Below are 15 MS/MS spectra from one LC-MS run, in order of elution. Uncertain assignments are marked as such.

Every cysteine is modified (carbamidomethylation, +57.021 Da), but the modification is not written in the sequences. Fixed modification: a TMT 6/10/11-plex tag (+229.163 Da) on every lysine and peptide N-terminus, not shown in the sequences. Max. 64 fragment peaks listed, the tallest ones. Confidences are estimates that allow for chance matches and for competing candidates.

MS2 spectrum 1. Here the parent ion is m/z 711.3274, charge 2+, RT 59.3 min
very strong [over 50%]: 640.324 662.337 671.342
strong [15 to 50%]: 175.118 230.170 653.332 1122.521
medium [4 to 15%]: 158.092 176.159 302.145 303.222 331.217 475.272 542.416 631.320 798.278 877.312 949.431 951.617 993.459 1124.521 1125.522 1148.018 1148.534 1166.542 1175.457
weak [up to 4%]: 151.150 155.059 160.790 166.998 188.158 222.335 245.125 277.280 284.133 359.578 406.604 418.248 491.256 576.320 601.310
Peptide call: TSGTS(ph)TSATGSR
How sure: low
Alternative assignments: TSGTSTS(ph)ATGSR - very low; TSGTST(ph)SATGSR - very low
Positional isomers that this scan does not fully resolve.
Fragment assignments, taking the likeliest candidate: {"158.092": "y1-17", "175.118": "y1", "230.170": "cleaved tag", "245.125": "y2-17", "302.145": "y3-17", "303.222": "a1", "331.217": "b1", "418.248": "b2", "475.272": "b3", "491.256": "y5", "576.320": "b4", "662.337": "prec-98^2+", "993.459": "y11-98"}

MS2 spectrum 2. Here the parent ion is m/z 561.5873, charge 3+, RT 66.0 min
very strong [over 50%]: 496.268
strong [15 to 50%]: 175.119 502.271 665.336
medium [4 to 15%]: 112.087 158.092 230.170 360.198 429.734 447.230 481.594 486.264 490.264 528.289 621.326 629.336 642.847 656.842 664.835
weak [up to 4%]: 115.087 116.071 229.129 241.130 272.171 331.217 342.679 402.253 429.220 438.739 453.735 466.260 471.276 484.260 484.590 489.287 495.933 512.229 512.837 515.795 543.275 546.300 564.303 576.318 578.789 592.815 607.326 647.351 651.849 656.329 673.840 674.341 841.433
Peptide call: TASSGS(ph)RT(ph)VSGGAR
How sure: medium
Alternative assignments: TASSGS(ph)RTVS(ph)GGAR - very low; TASS(ph)GSRT(ph)VSGGAR - very low
Positional isomers that this scan does not fully resolve.
Fragment assignments, taking the likeliest candidate: {"112.087": "imm R-17", "158.092": "y1-17", "175.119": "y1", "229.129": "y2-17", "230.170": "cleaved tag", "331.217": "b1", "360.198": "y4", "402.253": "b2", "429.220": "y5-18", "429.734": "b7-98^2+", "447.230": "y5", "471.276": "b3-18", "489.287": "b3", "528.289": "y6-18", "546.300": "y6", "576.318": "b4", "629.336": "y7-98"}

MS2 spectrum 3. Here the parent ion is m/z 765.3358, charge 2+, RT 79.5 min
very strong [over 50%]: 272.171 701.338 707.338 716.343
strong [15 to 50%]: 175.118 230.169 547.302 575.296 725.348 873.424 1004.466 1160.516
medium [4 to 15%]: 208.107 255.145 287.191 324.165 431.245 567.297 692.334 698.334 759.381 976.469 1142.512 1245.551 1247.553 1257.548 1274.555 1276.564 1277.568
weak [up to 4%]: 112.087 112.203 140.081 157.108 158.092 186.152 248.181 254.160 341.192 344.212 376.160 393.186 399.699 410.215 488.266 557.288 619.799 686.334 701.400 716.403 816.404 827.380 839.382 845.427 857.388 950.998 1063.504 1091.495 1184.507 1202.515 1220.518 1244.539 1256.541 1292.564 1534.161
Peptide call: GGSGSPSGGMSS(ph)PR
How sure: high
Alternative assignments: -
PTMs: phosphorylation on S12
Elemental formula: C54[13C]4H98N18[15N]O25PS
Backbone bonds with an ion: 12 of 13
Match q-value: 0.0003
Fragment assignments: {"112.087": "imm R-17", "157.108": "y1-18", "158.092": "y1-17", "175.118": "y1", "230.169": "cleaved tag", "254.160": "y2-18", "255.145": "y2-17", "272.171": "y2", "287.191": "b1", "341.192": "y3-98", "344.212": "b2", "431.245": "b3", "488.266": "b4", "547.302": "a5", "557.288": "b5-18", "575.296": "b5", "716.343": "prec-98^2+", "759.381": "b7", "816.404": "b8", "845.427": "a9", "857.388": "y9-98", "873.424": "b9", "976.469": "a10", "1004.466": "b10", "1063.504": "a11", "1091.495": "b11", "1160.516": "b12-98"}

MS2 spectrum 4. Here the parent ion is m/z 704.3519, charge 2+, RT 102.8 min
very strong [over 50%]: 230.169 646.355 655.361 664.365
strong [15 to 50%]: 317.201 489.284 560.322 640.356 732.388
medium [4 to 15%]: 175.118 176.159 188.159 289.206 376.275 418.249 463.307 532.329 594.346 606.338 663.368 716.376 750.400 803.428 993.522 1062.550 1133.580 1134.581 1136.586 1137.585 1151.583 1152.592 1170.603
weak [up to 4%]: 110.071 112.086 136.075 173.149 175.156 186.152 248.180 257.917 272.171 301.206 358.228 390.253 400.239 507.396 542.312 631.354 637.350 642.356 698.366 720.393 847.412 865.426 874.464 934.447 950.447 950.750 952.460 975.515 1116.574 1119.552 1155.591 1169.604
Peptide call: STAASS(ph)MSK
How sure: fairly high
Alternative assignments: STAAS(ph)SMSK - very low
Positional isomers that this scan does not fully resolve.
PTMs: phosphorylation on S6
Elemental formula: C49[13C]8H101N12[15N]2O22PS
Backbone bonds with an ion: 7 of 8
Fragment assignments, taking the likeliest candidate: {"230.169": "cleaved tag", "289.206": "a1", "317.201": "b1", "376.275": "y1", "390.253": "a2", "400.239": "b2-18", "418.249": "b2", "463.307": "y2", "489.284": "b3", "532.329": "a4", "542.312": "b4-18", "560.322": "b4", "594.346": "y3", "655.361": "prec-98^2+", "663.368": "y4-98", "716.376": "b6-98", "750.400": "y5-98", "847.412": "b7-98", "934.447": "b8-98", "993.522": "y8-98"}

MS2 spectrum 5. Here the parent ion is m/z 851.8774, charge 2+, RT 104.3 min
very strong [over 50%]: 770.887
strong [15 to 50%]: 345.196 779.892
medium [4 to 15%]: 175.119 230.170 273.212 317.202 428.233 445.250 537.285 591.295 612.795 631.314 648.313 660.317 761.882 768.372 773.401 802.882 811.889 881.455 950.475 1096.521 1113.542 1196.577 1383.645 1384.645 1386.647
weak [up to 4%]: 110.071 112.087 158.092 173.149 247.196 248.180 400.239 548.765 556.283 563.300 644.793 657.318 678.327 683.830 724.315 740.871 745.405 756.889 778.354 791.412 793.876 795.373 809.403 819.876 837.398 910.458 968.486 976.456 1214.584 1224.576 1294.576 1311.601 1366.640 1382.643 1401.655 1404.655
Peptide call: DM(ox)YS(ph)IHGEQAAR
How sure: high
Alternative assignments: -
PTMs: oxidation on M2 and phosphorylation on S4
Elemental formula: C65[13C]4H109N19[15N]O26PS
Backbone bonds with an ion: 6 of 11
Fragment assignments: {"110.071": "imm H", "112.087": "imm R-17", "158.092": "y1-17", "175.119": "y1", "230.170": "cleaved tag", "317.202": "a1", "345.196": "b1", "428.233": "b2-64", "445.250": "y4", "556.283": "y5-18", "591.295": "b3-64", "631.314": "y6", "644.793": "b9-98^2+", "724.315": "b4-98", "768.372": "y7", "802.882": "prec-98^2+", "819.876": "prec-64^2+", "837.398": "b5-98", "881.455": "y8", "950.475": "y9-98", "1113.542": "y10-98"}

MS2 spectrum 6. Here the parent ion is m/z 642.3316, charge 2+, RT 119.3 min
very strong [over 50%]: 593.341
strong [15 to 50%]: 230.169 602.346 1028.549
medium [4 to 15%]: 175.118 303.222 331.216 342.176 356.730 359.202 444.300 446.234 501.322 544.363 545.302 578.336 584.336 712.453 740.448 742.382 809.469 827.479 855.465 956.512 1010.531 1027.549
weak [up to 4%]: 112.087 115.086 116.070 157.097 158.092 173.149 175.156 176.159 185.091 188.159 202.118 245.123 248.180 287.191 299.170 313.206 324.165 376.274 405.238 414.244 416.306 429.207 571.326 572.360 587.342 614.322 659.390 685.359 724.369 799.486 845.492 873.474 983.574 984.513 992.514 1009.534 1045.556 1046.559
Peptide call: TLGAS(ph)VSPSR
How sure: high
Alternative assignments: -
PTMs: phosphorylation on S5
Elemental formula: C48[13C]4H92N14[15N]O20P
Backbone bonds with an ion: 8 of 9
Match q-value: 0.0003
Fragment assignments: {"112.087": "imm R-17", "157.097": "internal-SP-28", "158.092": "y1-17", "175.118": "y1", "185.091": "internal-SP", "230.169": "cleaved tag", "245.123": "y2-17", "303.222": "a1", "331.216": "b1", "342.176": "y3-17", "359.202": "y3", "416.306": "a2", "429.207": "y4-17", "444.300": "b2", "446.234": "y4", "501.322": "b3", "544.363": "a4", "545.302": "y5", "572.360": "b4", "593.341": "prec-98^2+", "614.322": "y6-98", "685.359": "y7-98", "740.448": "b6-98", "742.382": "y8-98", "827.479": "b7-98", "855.465": "y9-98"}

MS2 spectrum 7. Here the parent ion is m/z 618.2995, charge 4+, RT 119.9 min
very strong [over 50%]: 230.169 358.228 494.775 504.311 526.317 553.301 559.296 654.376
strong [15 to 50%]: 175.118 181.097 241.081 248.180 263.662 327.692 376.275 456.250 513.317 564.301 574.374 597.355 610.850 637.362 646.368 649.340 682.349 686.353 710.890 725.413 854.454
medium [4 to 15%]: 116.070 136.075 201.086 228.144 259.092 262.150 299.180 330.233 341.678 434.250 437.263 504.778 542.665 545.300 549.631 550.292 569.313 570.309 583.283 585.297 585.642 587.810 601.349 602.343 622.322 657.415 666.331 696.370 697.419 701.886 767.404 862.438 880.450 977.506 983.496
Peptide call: QPAAGAEEAGSS(ph)PPRT(ph)PTK
How sure: fairly high
Alternative assignments: -
PTMs: phosphorylation on S12 and phosphorylation on T16
Elemental formula: C93[13C]8H168N26[15N]2O39P2
Backbone bonds with an ion: 12 of 18
Fragment assignments: {"201.086": "internal-AE", "230.169": "cleaved tag", "241.081": "internal-EE-18", "259.092": "internal-EE", "330.233": "a1", "358.228": "b1", "376.275": "y1", "456.250": "y5^2+", "504.311": "y7-98^2+", "504.778": "y6^2+", "526.317": "b3", "553.301": "y7^2+", "574.374": "y3", "587.810": "y8-98^2+", "597.355": "b4", "654.376": "b5", "657.415": "y4-98", "697.419": "a6", "725.413": "b6", "854.454": "b7", "983.496": "b8"}

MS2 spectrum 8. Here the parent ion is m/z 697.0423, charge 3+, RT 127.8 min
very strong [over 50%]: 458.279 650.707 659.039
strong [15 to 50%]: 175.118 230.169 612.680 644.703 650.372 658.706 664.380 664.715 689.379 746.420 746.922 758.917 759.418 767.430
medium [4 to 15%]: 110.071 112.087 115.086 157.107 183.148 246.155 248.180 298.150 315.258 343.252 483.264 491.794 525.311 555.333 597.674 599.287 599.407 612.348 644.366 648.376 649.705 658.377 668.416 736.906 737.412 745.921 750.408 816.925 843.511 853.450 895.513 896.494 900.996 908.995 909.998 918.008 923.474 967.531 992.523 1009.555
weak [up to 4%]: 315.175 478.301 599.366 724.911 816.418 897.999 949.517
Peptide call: IDPLTGRPTTARPAS(ph)AR
How sure: fairly high
Alternative assignments: -
PTMs: phosphorylation on S15
Elemental formula: C83[13C]4H151N27[15N]O29P
Backbone bonds with an ion: 7 of 16
Fragment assignments: {"112.087": "imm R-17", "157.107": "y1-18", "175.118": "y1", "230.169": "cleaved tag", "246.155": "y2", "315.175": "y3-98", "315.258": "a1", "343.252": "b1", "458.279": "b2", "483.264": "y5-98", "491.794": "b7^2+", "525.311": "internal-PLTGR", "555.333": "b3", "664.380": "prec-98^3+", "664.715": "prec-98^3+ iso1", "668.416": "b4", "746.420": "b12-17^2+", "746.922": "b12-17^2+ iso1", "767.430": "y15-98^2+", "816.418": "y15^2+", "816.925": "y15^2+ iso1", "1009.555": "y10-98"}

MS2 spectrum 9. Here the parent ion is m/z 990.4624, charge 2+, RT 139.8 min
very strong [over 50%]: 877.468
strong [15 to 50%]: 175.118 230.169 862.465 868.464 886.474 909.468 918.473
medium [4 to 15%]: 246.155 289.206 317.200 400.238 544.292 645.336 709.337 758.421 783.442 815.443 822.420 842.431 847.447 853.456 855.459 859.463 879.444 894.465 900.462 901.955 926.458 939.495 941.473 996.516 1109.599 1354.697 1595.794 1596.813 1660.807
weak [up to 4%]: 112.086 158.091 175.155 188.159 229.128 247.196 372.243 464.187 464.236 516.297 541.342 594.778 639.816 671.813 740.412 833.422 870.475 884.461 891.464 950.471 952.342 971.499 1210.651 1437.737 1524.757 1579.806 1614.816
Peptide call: SM(ox)GSTLGSS(ph)GGGAM(ox)LVAR
How sure: low
Alternative assignments: SM(ox)GSTLGS(ph)SGGGAM(ox)LVAR - low
Positional isomers that this scan does not fully resolve.
Fragment assignments, taking the likeliest candidate: {"112.086": "imm R-17", "158.091": "y1-17", "175.118": "y1", "229.128": "y2-17", "230.169": "cleaved tag", "246.155": "y2", "289.206": "a1", "317.200": "b1", "400.238": "b2-64", "464.236": "b2", "541.342": "y5-64", "544.292": "b4-64", "645.336": "b5-64", "709.337": "b5", "758.421": "b6-64", "783.442": "y9-64", "815.443": "b7-64", "822.420": "b6", "847.447": "y9", "879.444": "b7", "941.473": "prec-98^2+"}

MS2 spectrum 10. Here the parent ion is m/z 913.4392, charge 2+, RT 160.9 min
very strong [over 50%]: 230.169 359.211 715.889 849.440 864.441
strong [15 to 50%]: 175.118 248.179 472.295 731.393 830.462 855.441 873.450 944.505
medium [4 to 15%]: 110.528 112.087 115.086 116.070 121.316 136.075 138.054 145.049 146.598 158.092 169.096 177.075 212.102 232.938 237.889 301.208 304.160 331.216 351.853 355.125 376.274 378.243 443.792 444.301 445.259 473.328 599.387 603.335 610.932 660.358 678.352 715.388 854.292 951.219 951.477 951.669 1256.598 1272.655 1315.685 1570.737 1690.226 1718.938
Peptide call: EIMGAVNPNS(ph)TVER
How sure: medium
Alternative assignments: EIMGAVNPNST(ph)VER - very low
Positional isomers that this scan does not fully resolve.
Fragment assignments, taking the likeliest candidate: {"112.087": "imm R-17", "158.092": "y1-17", "175.118": "y1", "230.169": "cleaved tag", "304.160": "y2", "331.216": "a1", "359.211": "b1", "444.301": "a2", "472.295": "b2", "603.335": "b3", "660.358": "b4", "731.393": "b5", "830.462": "b6", "864.441": "prec-98^2+", "944.505": "b7", "1256.598": "y12-98"}

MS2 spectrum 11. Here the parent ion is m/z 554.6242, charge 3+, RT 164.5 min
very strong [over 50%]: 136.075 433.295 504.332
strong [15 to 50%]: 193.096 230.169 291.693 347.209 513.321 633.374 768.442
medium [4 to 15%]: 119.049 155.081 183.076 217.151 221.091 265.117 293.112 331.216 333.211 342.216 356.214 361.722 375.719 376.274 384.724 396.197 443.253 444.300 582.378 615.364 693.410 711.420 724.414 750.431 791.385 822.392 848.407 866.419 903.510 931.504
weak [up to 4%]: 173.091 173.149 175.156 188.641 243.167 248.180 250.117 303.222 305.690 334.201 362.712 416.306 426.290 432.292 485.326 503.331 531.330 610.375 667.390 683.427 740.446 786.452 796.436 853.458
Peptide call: TLS(ph)PTGYEAGK
How sure: high
Alternative assignments: -
PTMs: phosphorylation on S3
Elemental formula: C65[13C]8H119N14[15N]2O25P
Backbone bonds with an ion: 8 of 10
Fragment assignments: {"136.075": "imm Y", "188.641": "y1^2+", "193.096": "internal-GY-28", "217.151": "y2^2+", "221.091": "internal-GY", "230.169": "cleaved tag", "265.117": "internal-YE-28", "293.112": "internal-YE", "303.222": "a1", "331.216": "b1", "376.274": "y1", "416.306": "a2", "426.290": "b2-18", "433.295": "y2", "444.300": "b2", "504.332": "y3", "513.321": "b3-98", "610.375": "b4-98", "615.364": "y4-18", "633.374": "y4", "711.420": "b5-98", "768.442": "b6-98", "791.385": "b5-18", "796.436": "y5", "848.407": "b6-18", "853.458": "y6", "866.419": "b6", "931.504": "b7-98"}

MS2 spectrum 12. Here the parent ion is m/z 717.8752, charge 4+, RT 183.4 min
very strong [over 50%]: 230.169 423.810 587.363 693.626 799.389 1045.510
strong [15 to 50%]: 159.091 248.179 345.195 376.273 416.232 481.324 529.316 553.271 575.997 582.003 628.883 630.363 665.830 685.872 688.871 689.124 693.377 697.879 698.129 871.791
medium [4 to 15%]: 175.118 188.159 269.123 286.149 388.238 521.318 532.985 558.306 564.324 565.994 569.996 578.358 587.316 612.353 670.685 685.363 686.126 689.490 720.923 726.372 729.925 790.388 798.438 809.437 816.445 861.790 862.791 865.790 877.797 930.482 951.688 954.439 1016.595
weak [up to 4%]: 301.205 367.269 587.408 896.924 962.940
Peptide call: DALTWNDERPST(ph)PDDIKK
How sure: fairly high
Alternative assignments: -
PTMs: phosphorylation on T12
Elemental formula: C114[13C]12H202N28[15N]3O42P
Backbone bonds with an ion: 13 of 17
Fragment assignments: {"159.091": "imm W", "230.169": "cleaved tag", "286.149": "internal-ER", "345.195": "b1", "367.269": "y2^2+", "376.273": "y1", "388.238": "a2", "416.232": "b2", "423.810": "y3^2+", "481.324": "y4^2+", "529.316": "b3", "578.358": "y6-18^2+", "587.363": "y6^2+", "612.353": "b4-18", "628.883": "y7-98^2+", "630.363": "b4", "665.830": "b9^2+", "693.377": "prec-98^4+", "693.626": "prec-98^4+ iso1", "720.923": "y9-98^2+", "798.438": "b5-18", "799.389": "b12-98^2+", "816.445": "b5", "930.482": "b6", "962.940": "b15-98^2+", "1045.510": "b7"}

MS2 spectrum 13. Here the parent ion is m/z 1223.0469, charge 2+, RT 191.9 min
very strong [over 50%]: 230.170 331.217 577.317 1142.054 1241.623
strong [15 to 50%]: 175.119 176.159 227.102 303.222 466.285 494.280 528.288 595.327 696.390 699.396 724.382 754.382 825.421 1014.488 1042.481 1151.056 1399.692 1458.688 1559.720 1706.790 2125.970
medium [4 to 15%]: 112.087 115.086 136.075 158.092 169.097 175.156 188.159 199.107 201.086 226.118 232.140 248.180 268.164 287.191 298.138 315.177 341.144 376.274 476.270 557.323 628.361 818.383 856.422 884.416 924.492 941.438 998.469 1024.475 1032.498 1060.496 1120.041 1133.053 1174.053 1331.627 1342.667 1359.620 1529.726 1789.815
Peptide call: TYT(ph)FCGTPGYVAPENVM(ox)GR
How sure: fairly high
Alternative assignments: TYTFCGT(ph)PGYVAPENVM(ox)GR - very low
Positional isomers that this scan does not fully resolve.
PTMs: phosphorylation on T3 and oxidation on M17
Elemental formula: C101[13C]4H159N25[15N]O35PS2
Backbone bonds with an ion: 5 of 18
Fragment assignments, taking the likeliest candidate: {"112.087": "imm R-17", "136.075": "imm Y", "158.092": "y1-17", "175.119": "y1", "230.170": "cleaved tag", "232.140": "y2", "268.164": "internal-VAP", "298.138": "internal-APE", "303.222": "a1", "315.177": "y3-64", "331.217": "b1", "341.144": "internal-PEN", "466.285": "a2", "476.270": "b2-18", "494.280": "b2", "528.288": "y5-64", "577.317": "b3-98", "724.382": "b4-98", "754.382": "y7-64", "818.383": "y7", "825.421": "y8-64", "884.416": "b5-98", "924.492": "y9-64", "941.438": "b6-98", "1042.481": "b7-98", "1174.053": "prec-98^2+", "1241.623": "y12-64", "1342.667": "y13-64", "1359.620": "b10-98", "1399.692": "y14-64", "1458.688": "b11-98", "1529.726": "b12-98", "1559.720": "y15-64", "1706.790": "y16-64"}

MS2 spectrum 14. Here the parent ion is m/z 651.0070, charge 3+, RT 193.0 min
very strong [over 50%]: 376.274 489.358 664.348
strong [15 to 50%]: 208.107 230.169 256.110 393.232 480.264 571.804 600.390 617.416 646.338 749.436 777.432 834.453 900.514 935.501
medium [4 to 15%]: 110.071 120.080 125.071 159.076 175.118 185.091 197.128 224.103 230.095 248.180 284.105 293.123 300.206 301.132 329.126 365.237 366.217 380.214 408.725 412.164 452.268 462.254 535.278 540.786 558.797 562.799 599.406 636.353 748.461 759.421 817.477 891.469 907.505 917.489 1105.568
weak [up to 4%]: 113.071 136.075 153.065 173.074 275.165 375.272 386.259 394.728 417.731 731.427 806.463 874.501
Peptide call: YSPSLGTTS(ph)MQLK
How sure: medium
Alternative assignments: YSPSLGTT(ph)SMQLK - very low
Positional isomers that this scan does not fully resolve.
Fragment assignments, taking the likeliest candidate: {"136.075": "imm Y", "159.076": "internal-GT", "185.091": "internal-SP", "230.169": "cleaved tag", "365.237": "a1", "366.217": "y4-17^2+", "376.274": "y1", "393.232": "b1", "452.268": "a2", "462.254": "b2-18", "480.264": "b2", "489.358": "y2", "599.406": "y3-18", "600.390": "y3-17", "617.416": "y3", "636.353": "a4", "646.338": "b4-18", "664.348": "b4", "731.427": "y4-17", "748.461": "y4", "749.436": "a5", "759.421": "b5-18", "777.432": "b5", "806.463": "a6", "817.477": "y5-98", "834.453": "b6", "907.505": "a7", "917.489": "b7-18", "935.501": "b7", "1105.568": "b9-98"}

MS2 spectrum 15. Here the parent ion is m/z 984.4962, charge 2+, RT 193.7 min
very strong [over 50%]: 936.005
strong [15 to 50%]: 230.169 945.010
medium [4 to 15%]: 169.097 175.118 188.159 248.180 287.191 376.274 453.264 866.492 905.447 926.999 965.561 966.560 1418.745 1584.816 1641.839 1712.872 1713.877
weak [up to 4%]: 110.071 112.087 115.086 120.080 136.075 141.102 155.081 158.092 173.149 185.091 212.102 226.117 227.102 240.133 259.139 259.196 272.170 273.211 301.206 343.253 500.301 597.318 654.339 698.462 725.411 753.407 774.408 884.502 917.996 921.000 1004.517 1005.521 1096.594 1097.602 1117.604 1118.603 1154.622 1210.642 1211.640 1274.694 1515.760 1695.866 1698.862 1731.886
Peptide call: GPS(ph)GSGVLVMGGPSSLTR
How sure: medium
Alternative assignments: GPSGS(ph)GVLVMGGPSSLTR - very low
Positional isomers that this scan does not fully resolve.
Fragment assignments, taking the likeliest candidate: {"112.087": "imm R-17", "158.092": "y1-17", "175.118": "y1", "230.169": "cleaved tag", "259.139": "y2-17", "259.196": "a1", "287.191": "b1", "453.264": "b3-98", "597.318": "b5-98", "654.339": "b6-98", "753.407": "b7-98", "774.408": "y8", "866.492": "b8-98", "905.447": "y9", "965.561": "b9-98", "966.560": "b9-98 iso1", "1004.517": "y10", "1096.594": "b10-98", "1117.604": "y11", "1118.603": "y11 iso1", "1210.642": "b12-98", "1211.640": "b12-98 iso1"}

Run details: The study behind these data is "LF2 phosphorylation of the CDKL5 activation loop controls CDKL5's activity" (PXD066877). The specimen is from Chlamydomonas reinhardtii. Cleavage enzyme: trypsin. Tandem mass spectra were obtained by HCD.